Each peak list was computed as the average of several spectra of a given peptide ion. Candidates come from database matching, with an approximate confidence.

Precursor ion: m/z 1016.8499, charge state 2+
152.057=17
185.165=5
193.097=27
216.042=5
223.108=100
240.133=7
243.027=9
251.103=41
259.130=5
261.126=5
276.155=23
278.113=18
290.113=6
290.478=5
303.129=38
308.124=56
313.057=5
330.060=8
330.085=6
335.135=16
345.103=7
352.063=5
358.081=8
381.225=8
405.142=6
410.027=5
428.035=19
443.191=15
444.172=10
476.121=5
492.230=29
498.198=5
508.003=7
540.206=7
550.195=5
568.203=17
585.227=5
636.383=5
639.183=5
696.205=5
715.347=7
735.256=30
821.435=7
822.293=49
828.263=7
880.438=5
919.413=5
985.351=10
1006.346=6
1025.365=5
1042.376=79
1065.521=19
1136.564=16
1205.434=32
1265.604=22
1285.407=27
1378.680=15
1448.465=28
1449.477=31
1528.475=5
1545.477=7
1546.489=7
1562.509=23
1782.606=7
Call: SYGYNY[Phospho]YGYSY[Phospho]SEKE
Conf.: fairly confident
Alternatives: SYGYNYY[Phospho]GYSY[Phospho]SEKE (doubtful)
Calculated monoisotopic mass: 2031.6853 Da
Intensity explained: 63%
Bonds covered: 11 of 14
From protein: Tyrosine-protein kinase etk (etk, P38134)
Residues: 712-726
Species: Escherichia coli
Order not shown by the fragments: S1-Y2, S12-E13, K14-E15
Ion assignments for the first candidate:
* 223.108 = a2
* 1042.376 = y8
* 308.124 = b3
* 822.293 = y6
* 251.103 = b2
* 1205.434 = y9
* 1449.477 = y10 iso1
* 735.256 = y5
* 492.230 = y4
* 1448.465 = y10
* 1562.509 = y11
* 276.155 = y2
* 278.113 = internal-YN
* 568.203 = b5-NH3
* 335.135 = internal-GYN
* 985.351 = y7
* 358.081 = internal-NY[Phospho]
* 1782.606 = y13
* 1546.489 = y11-NH3 iso1
* 828.263 = b6
* 1545.477 = y11-NH3
* 330.085 = internal-NY[Phospho]-CO
* 290.113 = b3-H2O
* 259.130 = y2-NH3
* 498.198 = internal-YGYN
* 585.227 = b5
* 216.042 = Y(ph) immonium

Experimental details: The sample originates from Escherichia coli. The experiment used HCD for fragmentation.